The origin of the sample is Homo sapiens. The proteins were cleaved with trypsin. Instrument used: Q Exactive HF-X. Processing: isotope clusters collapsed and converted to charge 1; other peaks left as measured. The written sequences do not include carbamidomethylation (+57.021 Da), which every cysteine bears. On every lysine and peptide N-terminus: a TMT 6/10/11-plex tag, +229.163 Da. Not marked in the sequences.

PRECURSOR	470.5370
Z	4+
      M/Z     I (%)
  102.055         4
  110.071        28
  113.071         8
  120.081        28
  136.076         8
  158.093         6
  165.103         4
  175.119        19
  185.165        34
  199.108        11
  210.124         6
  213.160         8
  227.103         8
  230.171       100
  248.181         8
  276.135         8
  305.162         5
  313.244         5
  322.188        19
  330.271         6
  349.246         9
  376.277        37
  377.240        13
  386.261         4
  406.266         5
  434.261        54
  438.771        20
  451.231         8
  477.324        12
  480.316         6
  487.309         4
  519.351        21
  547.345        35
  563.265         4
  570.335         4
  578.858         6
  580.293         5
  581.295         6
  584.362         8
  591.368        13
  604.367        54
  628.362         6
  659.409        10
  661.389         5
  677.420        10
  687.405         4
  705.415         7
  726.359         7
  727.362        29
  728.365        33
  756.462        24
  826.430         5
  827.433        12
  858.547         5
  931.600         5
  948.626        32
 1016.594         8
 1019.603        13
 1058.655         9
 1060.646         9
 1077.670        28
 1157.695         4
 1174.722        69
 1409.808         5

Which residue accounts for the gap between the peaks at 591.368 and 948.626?
The two peaks differ by 357.258; this matches lysine (K) with a TMT 6/10/11-plex tag, residue mass 357.258.

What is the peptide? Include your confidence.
{"FGLGTPEKNTK": "high, 99%"}

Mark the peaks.
| m/z | ion |
|---|---|
| 230.171 | tag ion |
| 1174.722 | y6 |
| 434.261 | b2 |
| 604.367 | b4 |
| 376.277 | y1 |
| 547.345 | b3 |
| 948.626 | y4 |
| 120.081 | imm(F) |
| 1077.670 | y5 |
| 519.351 | a3 |
| 591.368 | y3 |
| 377.240 | b1 |
| 477.324 | y2 |
| 199.108 | TP internal |
| 677.420 | a5 |
| 1060.646 | y5-NH3 |
| 349.246 | a1 |
| 227.103 | PE internal |
| 584.362 | PEK internal |
| 705.415 | b5 |
| 578.858 | y6-H2O^2+ |
| 406.266 | a2 |
| 931.600 | y4-NH3 |
| 487.309 | EK internal |
| 1157.695 | y6-NH3 |
| 687.405 | b5-H2O |
| 102.055 | imm(E) |

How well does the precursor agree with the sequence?
The expected m/z is 470.5369, making the error +0.3 ppm.

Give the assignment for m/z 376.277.
At m/z 376.277: y1, corresponding to the last residue (K), charge 1+.